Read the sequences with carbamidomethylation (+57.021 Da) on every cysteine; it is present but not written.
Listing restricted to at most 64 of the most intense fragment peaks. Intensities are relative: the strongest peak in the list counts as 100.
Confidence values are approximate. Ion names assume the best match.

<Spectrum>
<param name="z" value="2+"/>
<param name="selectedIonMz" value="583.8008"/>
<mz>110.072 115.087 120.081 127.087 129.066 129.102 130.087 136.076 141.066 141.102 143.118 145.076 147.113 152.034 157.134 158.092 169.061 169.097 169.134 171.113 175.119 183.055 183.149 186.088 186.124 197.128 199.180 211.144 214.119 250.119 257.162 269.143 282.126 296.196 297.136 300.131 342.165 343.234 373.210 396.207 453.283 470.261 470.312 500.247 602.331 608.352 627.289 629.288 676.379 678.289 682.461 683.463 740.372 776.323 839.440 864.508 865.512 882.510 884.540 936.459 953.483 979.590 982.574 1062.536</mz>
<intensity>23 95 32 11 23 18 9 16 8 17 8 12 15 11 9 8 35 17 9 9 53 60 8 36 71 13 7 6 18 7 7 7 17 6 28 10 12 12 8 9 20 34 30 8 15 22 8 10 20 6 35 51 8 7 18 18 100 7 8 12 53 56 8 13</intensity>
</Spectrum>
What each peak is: immonium Y = 136.08, y1-NH3 = 158.09, y1 = 175.12, a2 = 186.12, b2 = 214.12, y4-NH3 = 602.33, y5 = 676.38, y6 = 839.44, y7-NH3 = 936.46, y7 = 953.48
Peptide: NVNYGW(diox)LIR
Confidence in the match: probable
Elemental formula: C53H79N15O15
Monoisotopic mass: 1165.5880 Da
Error: -0.8 ppm
Order taken from the database: N1-V2, G5-I8

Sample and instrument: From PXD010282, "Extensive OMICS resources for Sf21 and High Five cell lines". Species in the dataset: Spodoptera frugiperda and Trichoplusia ni. The proteins had been digested by trypsin. Peaks come from MaxQuant's processed lists, in which most multiply charged fragments are given as 1+.